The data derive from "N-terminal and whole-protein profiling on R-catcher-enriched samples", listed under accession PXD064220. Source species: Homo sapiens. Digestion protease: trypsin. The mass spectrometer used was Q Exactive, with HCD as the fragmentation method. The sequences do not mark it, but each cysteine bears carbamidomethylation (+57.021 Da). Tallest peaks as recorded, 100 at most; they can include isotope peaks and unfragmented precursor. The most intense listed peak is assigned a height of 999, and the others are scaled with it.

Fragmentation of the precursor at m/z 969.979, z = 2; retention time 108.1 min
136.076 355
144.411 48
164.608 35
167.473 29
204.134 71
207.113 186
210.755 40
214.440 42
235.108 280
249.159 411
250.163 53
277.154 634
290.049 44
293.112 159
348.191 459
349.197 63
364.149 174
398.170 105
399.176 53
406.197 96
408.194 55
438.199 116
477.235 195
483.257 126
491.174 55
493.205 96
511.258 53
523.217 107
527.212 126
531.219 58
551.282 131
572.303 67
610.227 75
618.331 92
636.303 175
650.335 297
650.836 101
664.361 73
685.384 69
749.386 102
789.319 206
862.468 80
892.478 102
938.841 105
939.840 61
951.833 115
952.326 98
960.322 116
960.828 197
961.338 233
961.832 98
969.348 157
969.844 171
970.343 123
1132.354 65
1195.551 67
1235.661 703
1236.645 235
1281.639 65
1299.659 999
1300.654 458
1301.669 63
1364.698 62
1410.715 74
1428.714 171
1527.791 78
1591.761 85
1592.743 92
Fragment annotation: 408.194 = y3 | 523.217 = y4 | 636.303 = y5 | 749.386 = y6 | 862.468 = y7 | 1299.659 = y12 | 650.335 = y12²⁺ | 1428.714 = y13 | 1591.761 = y14 | 277.154 = b2 | 348.191 = b3 | 511.258 = b4 | 572.303 = y5-CH4SO | 685.384 = y6-CH4SO | 1235.661 = y12-CH4SO | 1281.639 = y12-H2O | 618.331 = y12-CH4SO²⁺ | 1364.698 = y13-CH4SO | 249.159 = a2 | 483.257 = a4 | 207.113 = internal YA-CO | 235.108 = internal YA | 293.112 = internal YE | 364.149 = internal AYE | 398.170 = internal YAY | 438.199 = internal PAD[-18.0106]TA | 527.212 = internal YAYE | 551.282 = internal PAD[-18.0106]TAL | 136.076 = imm. Y | 250.163 = a2 iso1 | 349.197 = b3 iso1 | 399.176 = internal YAY iso1 | 650.836 = y12²⁺ iso1 | 1300.654 = y12 iso1 | 1301.669 = y12 iso2
ID: LYAYEPAD[-18.0106]TALLLDNM[+15.9949]K
Estimated probability: 85%
PTMs: dehydration on D8 and oxidation on M16 | Calculated mass: 1937.9445 Da | Backbone bonds with an ion: 9 of 16 | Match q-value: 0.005 | From protein: Anterior gradient protein 2 homolog (AGR2, O95994) | Protein's organism: Homo sapiens | Stretches of unproven order: L1-Y2, P6-A10, N15-K17